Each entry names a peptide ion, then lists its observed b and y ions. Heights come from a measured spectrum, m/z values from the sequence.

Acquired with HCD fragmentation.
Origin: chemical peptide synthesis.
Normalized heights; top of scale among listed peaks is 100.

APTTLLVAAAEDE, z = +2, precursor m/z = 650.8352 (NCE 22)
148.060	43	y1
263.087	100	y2
392.130	20	y3
463.167	36	y4
484.277	12	b5
534.204	17	y5
597.361	31	b6
605.241	61	y6
696.429	71	b7
704.310	13	y7
767.466	34	b8
817.394	7	y8
838.503	52	b9
909.540	31	b10
1038.583	30	b11
1153.610	17	b12

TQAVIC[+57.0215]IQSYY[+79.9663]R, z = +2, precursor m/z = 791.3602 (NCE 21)
175.119	4	y1
230.114	58	b2
301.151	62	b3
400.219	81	b4
418.149	11	y2
513.303	33	b5
581.212	9	y3
641.289	3	y9^2+
668.244	39	y4
673.334	12	b6
676.807	12	y10^2+
786.418	18	b7
796.303	27	y5
909.387	26	y6
914.476	12	b8
1001.508	3	b9
1069.417	77	y7
1182.501	100	y8
1281.570	27	y9
1352.607	41	y10

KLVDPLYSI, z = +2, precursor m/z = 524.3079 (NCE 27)
132.102	42	y1
219.134	100	y2
242.186	2	b2
277.171	1	b5^2+
333.713	2	b6^2+
341.255	10	b3
382.197	9	y3
415.245	4	b7^2+
456.282	21	b4
458.761	8	b8^2+
553.334	8	b5
592.334	7	y5
666.419	85	b6
707.361	2	y6
829.482	95	b7
916.514	43	b8

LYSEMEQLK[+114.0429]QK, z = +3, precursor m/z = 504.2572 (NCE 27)
147.113	27	y1
275.171	24	y2
277.155	43	b2
315.700	6	y4^2+
493.229	18	b4
509.771	37	y7^2+
517.309	100	y3
617.808	81	y9^2+
618.800	11	b9^2+
624.270	11	b5
630.393	78	y4
682.829	9	b10^2+
699.340	58	y10^2+
753.312	12	b6
758.452	64	y5
881.371	11	b7
887.495	57	y6
1018.535	50	y7
1147.578	10	y8

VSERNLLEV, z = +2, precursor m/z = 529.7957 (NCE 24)
118.086	16	y1
187.108	5	b2
247.129	22	y2
350.193	9	b6^2+
360.213	5	y3
406.735	14	b7^2+
471.256	43	b8^2+
472.251	2	b4
586.294	3	b5
699.378	35	b6
743.441	1	y6
812.462	100	b7
872.484	8	y7
941.505	49	b8
959.516	10	y8

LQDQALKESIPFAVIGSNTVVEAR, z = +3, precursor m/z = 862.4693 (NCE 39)
175.119	27	y1
242.150	19	b2
246.156	39	y2
357.177	9	b3
375.199	10	y3
474.267	13	y4
485.235	3	b4
507.267	2	b9^2+
556.273	15	b5
573.336	10	y5
612.335	2	b11^2+
669.357	9	b6
674.383	11	y6
788.426	11	y7
875.458	20	y8
926.494	7	b8
932.480	100	y9
1013.526	8	b9
1045.564	53	y10
1126.610	13	b10
1144.632	12	y11
1215.669	8	y12
1362.738	3	y13
1459.790	6	y14

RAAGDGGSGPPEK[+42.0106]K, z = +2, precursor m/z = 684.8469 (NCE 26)
147.113	30	y1
228.146	3	b2
317.218	100	y2
356.204	3	b4
413.694	3	b10^2+
471.231	94	b5
543.314	18	y4
585.274	9	b7
611.794	36	b13^2+
640.366	37	y5
672.306	27	b8
697.388	19	y6
729.327	63	b9
826.380	19	b10
898.463	83	y9
1052.476	97	b12
1070.511	23	y11
1212.585	4	y13
1222.581	57	b13

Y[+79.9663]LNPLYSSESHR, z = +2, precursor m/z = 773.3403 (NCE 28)
175.119	6	y1
312.178	1	y2
357.121	20	b2
399.210	7	y3
471.164	14	b3
489.736	4	y8^2+
528.253	3	y4
538.262	48	y9^2+
568.217	7	b4
595.283	32	y10^2+
615.284	10	y5
681.301	7	b5
702.317	53	y6
844.364	7	b6
865.380	49	y7
931.396	1	b7
978.464	12	y8
1075.517	100	y9
1189.560	9	y10

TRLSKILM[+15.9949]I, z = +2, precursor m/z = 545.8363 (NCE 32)
132.102	8	y1
258.156	12	b2
279.137	88	y2
350.229	20	b6^2+
371.240	4	b3
392.221	24	y3
406.771	36	b7^2+
458.272	16	b4
480.289	28	b8^2+
586.367	72	b5
699.451	100	b6
812.535	100	b7
833.516	4	y7

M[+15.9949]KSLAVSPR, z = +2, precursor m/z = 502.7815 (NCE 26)
175.119	2	y1
272.172	7	y2
276.138	50	b2
359.204	28	y3
363.170	19	b3
367.199	1	b7^2+
429.264	6	y8^2+
458.272	24	y4
476.254	10	b4
529.309	43	y5
547.291	7	b5
642.393	37	y6
646.359	8	b6
729.425	100	y7
733.391	3	b7